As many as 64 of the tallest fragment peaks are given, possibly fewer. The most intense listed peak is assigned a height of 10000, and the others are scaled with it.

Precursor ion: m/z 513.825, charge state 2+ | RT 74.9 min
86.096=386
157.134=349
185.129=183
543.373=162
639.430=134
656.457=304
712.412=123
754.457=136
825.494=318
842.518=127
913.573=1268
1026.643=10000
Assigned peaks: precursor = 1026.643 | L/I immonium = 86.096 | a2 = 157.134 | y7-NH3 = 825.494 | y5 = 656.457 | b2 = 185.129 | y6-NH3 = 754.457 | y5-NH3 = 639.430 | y7 = 842.518
Peptide candidates:
* ALADVLRRL: 0.80
* LAEGVILRR: 0.10
The fragments do not clearly separate these candidates.

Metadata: Origin (species): Homo sapiens. Sample details: run type: fraction series; strain: SK-N-MC expressing HLA-A*02:01; material: cells; health: Ewing sarcoma; treatment: untreated; extract: HLA class I peptides (bb7.2 immunoprecipitation); fraction: 9. No protease digestion was performed before the peptides were measured. Mass spectrometer: Orbitrap Fusion.